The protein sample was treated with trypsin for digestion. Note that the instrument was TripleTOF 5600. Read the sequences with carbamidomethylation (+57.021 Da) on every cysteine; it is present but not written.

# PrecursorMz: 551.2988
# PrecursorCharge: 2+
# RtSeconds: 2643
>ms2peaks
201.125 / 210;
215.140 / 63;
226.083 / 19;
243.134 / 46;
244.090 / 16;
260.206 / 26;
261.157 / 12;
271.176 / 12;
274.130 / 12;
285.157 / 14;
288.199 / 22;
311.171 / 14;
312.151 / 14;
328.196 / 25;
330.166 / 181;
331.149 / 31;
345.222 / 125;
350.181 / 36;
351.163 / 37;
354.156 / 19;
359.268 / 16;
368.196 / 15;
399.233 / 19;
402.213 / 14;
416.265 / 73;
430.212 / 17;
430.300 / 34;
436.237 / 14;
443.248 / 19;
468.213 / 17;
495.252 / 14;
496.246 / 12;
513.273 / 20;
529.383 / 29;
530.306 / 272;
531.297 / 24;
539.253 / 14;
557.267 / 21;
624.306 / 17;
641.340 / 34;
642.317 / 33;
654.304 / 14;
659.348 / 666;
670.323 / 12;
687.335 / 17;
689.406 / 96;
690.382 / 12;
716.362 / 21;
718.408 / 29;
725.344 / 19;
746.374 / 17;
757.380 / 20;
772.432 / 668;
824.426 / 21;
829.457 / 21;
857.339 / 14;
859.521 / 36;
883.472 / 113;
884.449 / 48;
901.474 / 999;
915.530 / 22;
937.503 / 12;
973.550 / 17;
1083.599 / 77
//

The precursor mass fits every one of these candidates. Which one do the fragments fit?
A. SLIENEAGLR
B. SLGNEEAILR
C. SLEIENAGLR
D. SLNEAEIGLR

Select C (SLEIENAGLR).

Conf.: 99%
Peak assignments:
m/z 201.125: b2
m/z 215.140: internal LE-CO
m/z 243.134: internal LE
m/z 271.176: y2-NH3
m/z 288.199: y2
m/z 312.151: b3-H2O
m/z 328.196: y3-NH3
m/z 330.166: b3
m/z 345.222: y3
m/z 399.233: y4-NH3
m/z 416.265: y4
m/z 443.248: b4
m/z 513.273: y5-NH3
m/z 530.306: y5
m/z 641.340: y6-H2O
m/z 642.317: y6-NH3
m/z 659.348: y6
m/z 757.380: b7
m/z 772.432: y7
m/z 883.472: y8-H2O
m/z 884.449: y8-NH3
m/z 901.474: y8